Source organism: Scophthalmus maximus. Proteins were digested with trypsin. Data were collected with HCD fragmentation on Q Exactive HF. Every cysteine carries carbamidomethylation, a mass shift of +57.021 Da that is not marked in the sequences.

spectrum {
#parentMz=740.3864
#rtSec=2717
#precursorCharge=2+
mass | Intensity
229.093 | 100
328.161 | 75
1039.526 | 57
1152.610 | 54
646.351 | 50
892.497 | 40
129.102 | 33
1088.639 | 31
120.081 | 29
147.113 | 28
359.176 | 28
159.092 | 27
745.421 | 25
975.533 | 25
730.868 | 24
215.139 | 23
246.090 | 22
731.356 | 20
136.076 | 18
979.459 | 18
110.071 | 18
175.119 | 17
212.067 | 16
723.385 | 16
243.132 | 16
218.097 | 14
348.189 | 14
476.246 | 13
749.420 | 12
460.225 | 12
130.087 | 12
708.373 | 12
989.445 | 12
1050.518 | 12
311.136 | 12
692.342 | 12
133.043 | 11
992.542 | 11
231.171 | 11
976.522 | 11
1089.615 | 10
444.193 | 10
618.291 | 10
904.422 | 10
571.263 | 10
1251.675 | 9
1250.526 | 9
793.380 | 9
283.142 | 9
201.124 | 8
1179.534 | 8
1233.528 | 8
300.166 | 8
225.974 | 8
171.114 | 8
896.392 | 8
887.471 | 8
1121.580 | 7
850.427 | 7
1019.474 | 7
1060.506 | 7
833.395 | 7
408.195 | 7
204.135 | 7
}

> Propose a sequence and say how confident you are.
1) NNVIM(ox)FVGLQGSGK	0.99

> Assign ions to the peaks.
m/z 147.113: y1
m/z 204.135: y2
m/z 348.189: y4
m/z 476.246: y5
m/z 646.351: y7
m/z 745.421: y8
m/z 892.497: y9
m/z 1039.526: y10
m/z 1152.610: y11
m/z 1251.675: y12
m/z 229.093: b2
m/z 328.161: b3
m/z 129.102: y1-H2O
m/z 130.087: y1-NH3
m/z 975.533: y10-CH4SO
m/z 212.067: b2-NH3
m/z 311.136: b3-NH3
m/z 300.166: a3
m/z 171.114: int. GL
m/z 408.195: int. IM(ox)F
m/z 120.081: imm F

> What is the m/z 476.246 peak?
Peak m/z 476.246 -> y5: the last 5 residues (QGSGK), charge 1+.

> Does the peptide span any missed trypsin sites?
No missed cleavages.

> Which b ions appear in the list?
b2 and b3.

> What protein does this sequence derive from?
signal-recognition-particle GTPase (F2P81_002909, A0A6A4TLK5), residues 319 to 332 (not unique: other genes encoding it, 1).